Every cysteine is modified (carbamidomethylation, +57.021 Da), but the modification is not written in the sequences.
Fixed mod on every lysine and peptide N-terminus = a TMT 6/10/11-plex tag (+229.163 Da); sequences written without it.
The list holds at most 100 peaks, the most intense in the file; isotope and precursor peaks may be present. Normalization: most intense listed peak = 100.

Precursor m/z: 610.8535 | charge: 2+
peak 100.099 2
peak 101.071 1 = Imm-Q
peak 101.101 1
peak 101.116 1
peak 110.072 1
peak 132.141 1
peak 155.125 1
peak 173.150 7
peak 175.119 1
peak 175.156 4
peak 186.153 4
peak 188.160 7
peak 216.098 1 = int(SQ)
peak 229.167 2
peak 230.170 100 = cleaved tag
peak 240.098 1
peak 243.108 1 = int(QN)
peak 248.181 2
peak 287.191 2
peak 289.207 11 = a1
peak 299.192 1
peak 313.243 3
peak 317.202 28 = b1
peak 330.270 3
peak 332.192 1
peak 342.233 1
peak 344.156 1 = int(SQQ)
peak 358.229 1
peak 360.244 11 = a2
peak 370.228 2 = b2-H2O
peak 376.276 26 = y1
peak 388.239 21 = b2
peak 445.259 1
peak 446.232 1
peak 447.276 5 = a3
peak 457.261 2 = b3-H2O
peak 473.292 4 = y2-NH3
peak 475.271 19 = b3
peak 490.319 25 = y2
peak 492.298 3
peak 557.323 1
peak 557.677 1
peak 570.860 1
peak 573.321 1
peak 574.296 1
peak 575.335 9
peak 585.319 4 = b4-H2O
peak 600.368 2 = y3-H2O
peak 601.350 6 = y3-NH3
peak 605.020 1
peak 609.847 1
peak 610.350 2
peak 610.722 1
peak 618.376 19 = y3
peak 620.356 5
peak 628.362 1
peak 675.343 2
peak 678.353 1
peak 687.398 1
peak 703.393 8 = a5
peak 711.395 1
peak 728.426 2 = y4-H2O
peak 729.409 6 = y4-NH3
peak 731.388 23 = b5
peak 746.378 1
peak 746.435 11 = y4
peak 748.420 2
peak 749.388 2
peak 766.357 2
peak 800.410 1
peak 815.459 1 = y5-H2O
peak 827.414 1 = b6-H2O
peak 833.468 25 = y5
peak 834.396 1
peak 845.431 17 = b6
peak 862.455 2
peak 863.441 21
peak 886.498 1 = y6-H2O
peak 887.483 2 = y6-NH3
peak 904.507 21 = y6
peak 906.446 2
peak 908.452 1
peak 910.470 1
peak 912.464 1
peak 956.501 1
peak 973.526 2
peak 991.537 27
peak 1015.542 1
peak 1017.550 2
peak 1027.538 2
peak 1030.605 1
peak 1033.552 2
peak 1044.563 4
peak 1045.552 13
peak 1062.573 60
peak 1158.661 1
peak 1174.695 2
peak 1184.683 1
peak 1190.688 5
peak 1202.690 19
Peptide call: SASQQNK, probability 0.99
Precursor mass error: -0.2 ppm
Share of listed intensity explained: 61%
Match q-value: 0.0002
Measured neutral mass: 1219.692 Da
Stretches of unproven order: none

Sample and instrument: Source species: Staphylococcus aureus. Sample conditions: tmt mix: ticagrelor doses and temperatures (2D thermal proteome profiling). enzyme=trypsin. The instrument was Q Exactive.